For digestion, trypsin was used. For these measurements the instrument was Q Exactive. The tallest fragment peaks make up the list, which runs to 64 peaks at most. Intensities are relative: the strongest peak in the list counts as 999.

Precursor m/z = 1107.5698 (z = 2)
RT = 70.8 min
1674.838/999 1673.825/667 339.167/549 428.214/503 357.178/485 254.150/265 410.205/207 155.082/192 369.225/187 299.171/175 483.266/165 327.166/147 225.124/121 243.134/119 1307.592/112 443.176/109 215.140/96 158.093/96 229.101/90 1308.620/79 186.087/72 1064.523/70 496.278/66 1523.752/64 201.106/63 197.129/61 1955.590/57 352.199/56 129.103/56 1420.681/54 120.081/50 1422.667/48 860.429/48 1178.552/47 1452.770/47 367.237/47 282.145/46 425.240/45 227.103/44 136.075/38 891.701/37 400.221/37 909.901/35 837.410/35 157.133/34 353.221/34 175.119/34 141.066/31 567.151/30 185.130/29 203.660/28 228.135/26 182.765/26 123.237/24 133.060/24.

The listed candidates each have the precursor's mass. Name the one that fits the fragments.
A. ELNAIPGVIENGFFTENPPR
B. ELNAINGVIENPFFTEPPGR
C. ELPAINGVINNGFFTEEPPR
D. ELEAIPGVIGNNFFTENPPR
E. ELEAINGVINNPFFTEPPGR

Answer A: ELNAIPGVIENGFFTENPPR. Ion matches (b and y): 13 for A, 6 for B, 5 for C, 5 for D and 2 for E.

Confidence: 99%
Annotated peaks:
175.119,y1
369.225,y3
483.266,y4
860.429,y7
1064.523,y9
1178.552,y10
1307.592,y11
1420.681,y12
1673.825,y15
837.410,y15++
243.134,b2
357.178,b3
428.214,b4
158.093,y1-NH3
352.199,y3-NH3
225.124,b2-H2O
339.167,b3-H2O
410.205,b4-H2O
215.140,a2
400.221,a4
155.082,PG internal
157.133,AI-CO internal
185.130,AI internal
186.087,NA internal
228.135,LN internal
254.150,PGV internal
299.171,LNA internal
496.278,PGVIE internal
120.081,immonium F
1674.838,y15 M+1